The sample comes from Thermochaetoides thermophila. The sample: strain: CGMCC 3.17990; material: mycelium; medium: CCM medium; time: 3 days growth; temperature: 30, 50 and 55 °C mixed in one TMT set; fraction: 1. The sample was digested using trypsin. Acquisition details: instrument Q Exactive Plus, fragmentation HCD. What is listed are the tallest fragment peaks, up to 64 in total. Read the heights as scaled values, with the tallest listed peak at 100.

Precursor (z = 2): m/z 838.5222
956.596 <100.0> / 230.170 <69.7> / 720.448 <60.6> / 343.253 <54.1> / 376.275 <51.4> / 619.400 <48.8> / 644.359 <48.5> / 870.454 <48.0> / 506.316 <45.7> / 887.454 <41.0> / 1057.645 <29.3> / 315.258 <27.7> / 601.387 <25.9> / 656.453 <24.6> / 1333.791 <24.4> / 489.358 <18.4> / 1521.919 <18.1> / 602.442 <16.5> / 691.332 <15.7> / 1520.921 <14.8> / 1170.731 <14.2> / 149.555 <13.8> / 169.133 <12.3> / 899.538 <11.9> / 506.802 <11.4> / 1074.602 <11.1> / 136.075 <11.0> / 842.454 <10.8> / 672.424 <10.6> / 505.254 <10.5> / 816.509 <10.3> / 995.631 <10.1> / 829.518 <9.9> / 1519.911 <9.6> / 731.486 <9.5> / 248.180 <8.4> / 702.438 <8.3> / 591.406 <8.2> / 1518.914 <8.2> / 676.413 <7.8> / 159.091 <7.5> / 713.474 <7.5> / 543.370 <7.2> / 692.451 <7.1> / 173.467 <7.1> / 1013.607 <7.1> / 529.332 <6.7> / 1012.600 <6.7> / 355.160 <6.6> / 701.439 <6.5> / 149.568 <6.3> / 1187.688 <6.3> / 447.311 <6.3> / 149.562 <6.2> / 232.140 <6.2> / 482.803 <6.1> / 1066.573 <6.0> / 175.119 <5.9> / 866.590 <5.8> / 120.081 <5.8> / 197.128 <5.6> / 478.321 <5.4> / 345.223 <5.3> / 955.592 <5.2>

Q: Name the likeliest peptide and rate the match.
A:
#1 [TMT6plex]-IYLTPQELLK[TMT6plex] (confidence 99%)

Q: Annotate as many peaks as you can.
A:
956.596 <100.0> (y6) / 230.170 <69.7> (whole tag) / 720.448 <60.6> (b4) / 343.253 <54.1> (b1) / 376.275 <51.4> (y1) / 619.400 <48.8> (b3) / 644.359 <48.5> (?) / 870.454 <48.0> (?) / 506.316 <45.7> (b2) / 887.454 <41.0> (?) / 1057.645 <29.3> (y7) / 315.258 <27.7> (a1) / 601.387 <25.9> (b3-H2O) / 656.453 <24.6> (?) / 1333.791 <24.4> (y9) / 489.358 <18.4> (y2) / 1521.919 <18.1> (?) / 602.442 <16.5> (y3) / 691.332 <15.7> (?) / 1520.921 <14.8> (?) / 1170.731 <14.2> (y8) / 149.555 <13.8> (?) / 169.133 <12.3> (?) / 899.538 <11.9> (?) / 506.802 <11.4> (?) / 1074.602 <11.1> (b7) / 136.075 <11.0> (immonium Y) / 842.454 <10.8> (?) / 672.424 <10.6> (?) / 505.254 <10.5> (?) / 816.509 <10.3> (?) / 995.631 <10.1> (?) / 829.518 <9.9> (precursor-H2O++) / 1519.911 <9.6> (?) / 731.486 <9.5> (y4) / 248.180 <8.4> (?) / 702.438 <8.3> (b4-H2O) / 591.406 <8.2> (a3) / 1518.914 <8.2> (?) / 676.413 <7.8> (?) / 159.091 <7.5> (?) / 713.474 <7.5> (y4-H2O) / 543.370 <7.2> (?) / 692.451 <7.1> (a4) / 173.467 <7.1> (?) / 1013.607 <7.1> (?) / 529.332 <6.7> (?) / 1012.600 <6.7> (?) / 355.160 <6.6> (int(PQE)) / 701.439 <6.5> (?) / 149.568 <6.3> (?) / 1187.688 <6.3> (b8) / 447.311 <6.3> (?) / 149.562 <6.2> (?) / 232.140 <6.2> (?) / 482.803 <6.1> (?) / 1066.573 <6.0> (?) / 175.119 <5.9> (?) / 866.590 <5.8> (?) / 120.081 <5.8> (?) / 197.128 <5.6> (?) / 478.321 <5.4> (a2) / 345.223 <5.3> (?) / 955.592 <5.2> (?)